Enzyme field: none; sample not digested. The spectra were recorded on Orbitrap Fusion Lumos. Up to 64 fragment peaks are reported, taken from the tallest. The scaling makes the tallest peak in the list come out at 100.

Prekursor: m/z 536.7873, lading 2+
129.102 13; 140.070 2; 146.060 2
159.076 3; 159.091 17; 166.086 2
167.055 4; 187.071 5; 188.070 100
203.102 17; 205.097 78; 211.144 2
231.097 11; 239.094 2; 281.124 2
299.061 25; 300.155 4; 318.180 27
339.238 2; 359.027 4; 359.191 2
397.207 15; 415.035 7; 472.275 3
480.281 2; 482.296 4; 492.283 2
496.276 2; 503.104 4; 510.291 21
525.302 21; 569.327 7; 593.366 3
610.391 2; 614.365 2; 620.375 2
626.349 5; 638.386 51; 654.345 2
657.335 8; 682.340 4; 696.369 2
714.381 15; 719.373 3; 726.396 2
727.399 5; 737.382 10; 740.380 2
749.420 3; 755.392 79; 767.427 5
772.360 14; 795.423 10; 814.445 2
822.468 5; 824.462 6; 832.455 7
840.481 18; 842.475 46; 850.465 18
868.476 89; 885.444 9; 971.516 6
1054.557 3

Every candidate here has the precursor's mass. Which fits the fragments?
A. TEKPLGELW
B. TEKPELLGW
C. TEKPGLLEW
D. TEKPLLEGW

Choice A, TEKPLGELW. b and y ions with a match: 11 for A, 7 for B, 8 for C and 8 for D.

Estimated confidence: 99%
Ions assigned: {"159.091": "imm. W", "203.102": "a2", "205.097": "y1", "211.144": "int. PL", "231.097": "b2", "318.180": "y2", "339.238": "int. KPL", "359.191": "b3", "397.207": "int. PLGE", "510.291": "int. PLGEL", "569.327": "b5", "626.349": "b6", "696.369": "y6-H2O", "714.381": "y6", "727.399": "a7", "737.382": "b7-H2O", "755.392": "b7", "824.462": "y7-H2O", "840.481": "a8", "842.475": "y7", "850.465": "b8-H2O", "868.476": "b8", "971.516": "y8"}
Likely co-fragmented peptide: GEIDTRFSF, charge 2, m/z 536.26; its peaks: y1 166.086, b2 187.071, b3 300.155, y5 657.335, y6 772.360, y7 885.444